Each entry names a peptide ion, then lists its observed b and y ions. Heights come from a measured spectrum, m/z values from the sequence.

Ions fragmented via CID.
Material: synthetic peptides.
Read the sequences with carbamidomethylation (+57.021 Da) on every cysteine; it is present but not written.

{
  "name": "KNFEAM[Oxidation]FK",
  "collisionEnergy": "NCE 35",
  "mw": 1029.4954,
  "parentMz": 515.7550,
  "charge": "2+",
  "msms": [[147.113, 1, "y1+"], [243.145, 4, "b2+"], [256.630, 1, "y4++"], [260.132, 1, "b4++"], [294.181, 7, "y2+"], [295.650, 1, "b5++"], [321.152, 1, "y5++"], [369.168, 1, "b6++"], [390.214, 2, "b3+"], [394.686, 1, "y6++"], [441.217, 3, "y3+"], [442.702, 1, "b7++"], [451.707, 2, "y7++"], [512.254, 1, "y4+"], [519.256, 1, "b4+"], [590.293, 2, "b5+"], [641.296, 14, "y5+"], [737.329, 5, "b6+"], [788.365, 38, "y6+"], [884.397, 8, "b7+"], [902.408, 100, "y7+"]]
}

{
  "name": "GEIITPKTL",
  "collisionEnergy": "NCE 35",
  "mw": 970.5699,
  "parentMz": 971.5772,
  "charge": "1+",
  "msms": [[300.155, 2, "b3+"], [361.245, 7, "y3+"], [413.239, 2, "b4+"], [458.297, 100, "y4+"], [514.287, 13, "b5+"], [559.345, 26, "y5+"], [611.340, 1, "b6+"], [672.429, 11, "y6+"], [739.435, 3, "b7+"], [785.513, 22, "y7+"], [840.483, 49, "b8+"], [914.556, 1, "y8+"]]
}

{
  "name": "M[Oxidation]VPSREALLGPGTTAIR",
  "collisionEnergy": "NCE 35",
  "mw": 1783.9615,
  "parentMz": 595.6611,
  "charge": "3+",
  "msms": [[175.119, 1, "y1+"], [180.124, 1, "y3++"], [247.111, 4, "b2+"], [281.171, 1, "y5++"], [288.203, 2, "y2+"], [294.152, 1, "b5++"], [344.164, 1, "b3+"], [358.208, 42, "y7++"], [358.673, 42, "b6++"], [359.240, 4, "y3+"], [386.719, 24, "y8++"], [394.192, 2, "b7++"], [431.196, 1, "b4+"], [443.261, 13, "y9++"], [450.734, 17, "b8++"], [460.288, 6, "y4+"], [499.803, 3, "y10++"], [507.276, 55, "b9++"], [535.787, 100, "b10++"], [561.336, 8, "y5+"], [584.313, 6, "b11++"], [587.297, 4, "b5+"], [618.357, 7, "y6+"], [663.348, 6, "b13++"], [713.872, 30, "b14++"], [715.410, 56, "y7+"], [716.340, 16, "b6+"], [721.410, 1, "y14++"], [769.936, 63, "y15++"], [772.431, 41, "y8+"], [787.377, 4, "b7+"], [805.932, 5, "b16++"], [819.470, 2, "y16++"], [885.515, 5, "y9+"], [900.461, 18, "b8+"], [998.599, 1, "y10+"], [1013.545, 16, "b9+"], [1070.566, 17, "b10+"], [1224.641, 1, "b12+"]]
}

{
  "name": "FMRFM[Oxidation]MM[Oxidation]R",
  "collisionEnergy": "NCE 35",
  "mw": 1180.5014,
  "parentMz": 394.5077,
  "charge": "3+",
  "msms": [[161.581, 1, "y2++"], [175.119, 5, "y1+"], [218.112, 4, "b3++"], [227.101, 2, "y3++"], [279.116, 21, "b2+"], [300.619, 4, "y4++"], [322.154, 9, "y2+"], [365.164, 14, "b5++"], [374.153, 10, "y5++"], [435.217, 2, "b3+"], [452.204, 97, "y6++"], [453.195, 18, "y3+"], [504.202, 2, "b7++"], [517.724, 100, "y7++"], [582.286, 3, "b4+"], [600.230, 2, "y4+"], [729.321, 1, "b5+"], [747.299, 1, "y5+"], [860.362, 1, "b6+"]]
}

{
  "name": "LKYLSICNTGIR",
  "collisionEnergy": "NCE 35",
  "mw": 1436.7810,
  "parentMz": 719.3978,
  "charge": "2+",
  "msms": [[242.186, 14, "b2+"], [288.203, 3, "y2+"], [345.224, 5, "y3+"], [360.677, 1, "y6++"], [405.250, 24, "b3+"], [417.219, 1, "y7++"], [446.272, 6, "y4+"], [460.735, 1, "y8++"], [517.277, 2, "y9++"], [518.334, 20, "b4+"], [547.289, 2, "b9++"], [560.315, 12, "y5+"], [598.808, 7, "y10++"], [605.366, 14, "b5+"], [632.342, 3, "b11++"], [662.856, 24, "y11++"], [833.430, 31, "y7+"], [878.480, 4, "b7+"], [920.462, 98, "y8+"], [992.523, 4, "b8+"], [1033.546, 53, "y9+"], [1093.571, 3, "b9+"], [1150.593, 2, "b10+"], [1196.609, 100, "y10+"], [1263.677, 8, "b11+"]]
}

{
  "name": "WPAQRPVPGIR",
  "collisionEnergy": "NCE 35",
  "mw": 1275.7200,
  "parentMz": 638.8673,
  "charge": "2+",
  "msms": [[271.176, 3, "y5++"], [284.139, 5, "b2+"], [288.203, 4, "y2+"], [319.703, 1, "y6++"], [345.224, 3, "y3+"], [355.176, 17, "b3+"], [397.753, 8, "y7++"], [418.232, 2, "b7++"], [442.277, 75, "y4+"], [461.783, 32, "y8++"], [483.235, 8, "b4+"], [495.269, 9, "b9++"], [497.301, 31, "y9++"], [541.346, 9, "y5+"], [545.828, 56, "y10++"], [551.811, 9, "b10++"], [736.389, 4, "b6+"], [794.500, 5, "y7+"], [835.457, 60, "b7+"], [922.558, 6, "y8+"], [932.510, 1, "b8+"], [989.532, 16, "b9+"], [993.595, 6, "y9+"], [1090.648, 2, "y10+"], [1102.616, 100, "b10+"]]
}

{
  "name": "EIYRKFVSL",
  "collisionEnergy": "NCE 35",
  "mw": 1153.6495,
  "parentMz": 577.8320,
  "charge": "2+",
  "msms": [[219.134, 72, "y2+"], [243.134, 10, "b2+"], [297.186, 1, "y5++"], [318.202, 12, "y3+"], [345.700, 2, "b5++"], [375.237, 8, "y6++"], [406.197, 3, "b3+"], [419.235, 14, "b6++"], [456.769, 57, "y7++"], [465.271, 9, "y4+"], [468.769, 44, "b7++"], [512.285, 91, "b8++"], [513.311, 100, "y8++"], [562.298, 21, "b4+"], [593.366, 12, "y5+"], [690.393, 51, "b5+"], [749.467, 12, "y6+"], [837.462, 50, "b6+"], [912.530, 44, "y7+"], [936.530, 91, "b7+"], [1023.562, 4, "b8+"], [1025.614, 1, "y8+"]]
}

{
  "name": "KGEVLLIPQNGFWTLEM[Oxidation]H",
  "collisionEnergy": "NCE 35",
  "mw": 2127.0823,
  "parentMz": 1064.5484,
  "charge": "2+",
  "msms": [[303.112, 1, "y2+"], [414.235, 2, "b4+"], [432.155, 1, "y3+"], [527.319, 6, "b5+"], [545.239, 1, "y4+"], [575.335, 1, "b11++"], [640.403, 10, "b6+"], [646.286, 3, "y5+"], [688.309, 1, "y11++"], [753.487, 74, "b7+"], [792.433, 1, "b14++"], [801.393, 1, "y13++"], [832.366, 4, "y6+"], [848.975, 1, "b15++"], [850.540, 1, "b8+"], [907.469, 1, "y15++"], [913.496, 1, "b16++"], [971.990, 1, "y16++"], [978.598, 4, "b9+"], [979.434, 3, "y7+"], [987.014, 3, "b17++"], [1000.501, 4, "y17++"], [1036.456, 7, "y8+"], [1092.641, 1, "b10+"], [1149.663, 1, "b11+"], [1150.499, 3, "y9+"], [1278.557, 1, "y10+"], [1296.731, 3, "b12+"], [1375.610, 100, "y11+"], [1482.810, 3, "b13+"], [1488.694, 10, "y12+"], [1583.858, 1, "b14+"], [1601.778, 4, "y13+"], [1696.942, 2, "b15+"], [1714.862, 1, "y14+"], [1813.931, 1, "y15+"], [1825.985, 3, "b16+"], [1973.020, 2, "b17+"]]
}

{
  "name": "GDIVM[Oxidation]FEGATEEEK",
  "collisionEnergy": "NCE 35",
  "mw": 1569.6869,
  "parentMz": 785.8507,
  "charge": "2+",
  "msms": [[276.155, 5, "y2+"], [286.140, 10, "b3+"], [382.177, 2, "y7++"], [385.208, 12, "b4+"], [405.198, 13, "y3+"], [446.698, 1, "y8++"], [520.233, 3, "y9++"], [532.244, 27, "b5+"], [534.241, 20, "y4+"], [593.750, 6, "y10++"], [635.288, 42, "y5+"], [643.284, 58, "y11++"], [679.312, 23, "b6+"], [699.826, 19, "y12++"], [763.347, 100, "y7+"], [808.355, 28, "b7+"], [865.376, 6, "b8+"], [892.389, 52, "y8+"], [936.413, 19, "b9+"], [1037.461, 9, "b10+"], [1039.458, 78, "y9+"], [1166.503, 13, "b11+"], [1186.493, 70, "y10+"], [1285.562, 10, "y11+"], [1295.546, 10, "b12+"], [1424.589, 13, "b13+"]]
}

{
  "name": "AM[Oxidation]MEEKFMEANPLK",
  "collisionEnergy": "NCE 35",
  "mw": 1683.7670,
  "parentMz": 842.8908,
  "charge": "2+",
  "msms": [[260.197, 3, "y2+"], [350.120, 4, "b3+"], [357.250, 59, "y3+"], [442.188, 8, "b7++"], [471.293, 30, "y4+"], [475.244, 5, "y8++"], [479.163, 7, "b4+"], [539.292, 7, "y9++"], [542.330, 50, "y5+"], [572.230, 8, "b9++"], [608.205, 25, "b5+"], [664.770, 15, "b11++"], [668.334, 15, "y11++"], [671.372, 47, "y6+"], [713.296, 100, "b12++"], [736.300, 32, "b6+"], [769.838, 30, "b13++"], [802.413, 82, "y7+"], [807.372, 32, "y13++"], [883.369, 34, "b7+"], [949.481, 78, "y8+"], [1014.409, 18, "b8+"], [1077.576, 55, "y9+"], [1143.452, 39, "b9+"], [1206.619, 34, "y10+"], [1214.489, 22, "b10+"], [1328.532, 55, "b11+"], [1335.661, 25, "y11+"], [1425.585, 5, "b12+"], [1466.702, 11, "y12+"], [1538.669, 16, "b13+"], [1613.737, 1, "y13+"]]
}

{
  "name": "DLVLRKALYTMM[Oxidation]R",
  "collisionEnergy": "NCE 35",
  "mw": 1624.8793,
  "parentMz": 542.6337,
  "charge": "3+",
  "msms": [[175.119, 3, "y1+"], [227.101, 12, "y3++"], [229.118, 28, "b2+"], [277.625, 3, "y4++"], [299.190, 3, "b5++"], [322.154, 3, "y2+"], [328.187, 15, "b3+"], [359.157, 6, "y5++"], [363.237, 2, "b6++"], [398.756, 16, "b7++"], [441.271, 12, "b4+"], [451.217, 5, "y7++"], [453.195, 16, "y3+"], [455.298, 13, "b8++"], [515.265, 49, "y8++"], [536.829, 40, "b9++"], [554.242, 30, "y4+"], [587.353, 3, "b10++"], [593.315, 10, "y9++"], [597.372, 5, "b5+"], [649.857, 67, "y10++"], [699.391, 100, "y11++"], [717.306, 46, "y5+"], [725.467, 13, "b6+"], [726.391, 12, "b12++"], [796.504, 6, "b7+"], [830.390, 13, "y6+"], [901.427, 4, "y7+"], [909.588, 5, "b8+"], [1029.522, 1, "y8+"], [1072.651, 1, "b9+"], [1173.699, 1, "b10+"]]
}

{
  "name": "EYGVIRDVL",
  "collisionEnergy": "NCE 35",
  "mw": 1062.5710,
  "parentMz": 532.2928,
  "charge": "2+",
  "msms": [[231.170, 2, "y2+"], [251.653, 1, "y4++"], [293.113, 7, "b2+"], [346.197, 1, "y3+"], [350.135, 3, "b3+"], [357.729, 1, "y6++"], [359.698, 1, "b6++"], [386.240, 4, "y7++"], [417.211, 2, "b7++"], [449.203, 13, "b4+"], [466.745, 54, "b8++"], [467.771, 1, "y8++"], [502.298, 26, "y4+"], [562.287, 3, "b5+"], [615.382, 100, "y5+"], [714.451, 2, "y6+"], [718.388, 1, "b6+"], [771.472, 23, "y7+"], [833.415, 3, "b7+"], [932.484, 10, "b8+"], [934.536, 1, "y8+"]]
}

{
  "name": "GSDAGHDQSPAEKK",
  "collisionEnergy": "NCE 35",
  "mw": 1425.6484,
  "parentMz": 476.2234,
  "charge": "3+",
  "msms": [[145.061, 2, "b2+"], [147.113, 2, "y1+"], [238.147, 1, "y4++"], [260.088, 3, "b3+"], [263.106, 1, "b6++"], [275.208, 8, "y2+"], [286.674, 12, "y5++"], [320.620, 1, "b7++"], [330.190, 4, "y6++"], [331.125, 3, "b4+"], [388.146, 2, "b5+"], [394.219, 6, "y7++"], [404.250, 3, "y3+"], [428.165, 24, "b9++"], [451.733, 10, "y8++"], [476.691, 1, "b10++"], [512.210, 1, "b11++"], [520.262, 7, "y9++"], [525.205, 3, "b6+"], [548.773, 36, "y10++"], [572.340, 20, "y5+"], [576.731, 8, "b12++"], [584.291, 42, "y11++"], [640.232, 9, "b7+"], [640.779, 7, "b13++"], [641.805, 100, "y12++"], [659.372, 5, "y6+"], [685.321, 2, "y13++"], [768.291, 3, "b8+"], [787.431, 2, "y7+"], [855.323, 5, "b9+"], [902.458, 1, "y8+"], [1023.413, 1, "b11+"], [1039.517, 1, "y9+"], [1152.455, 1, "b12+"]]
}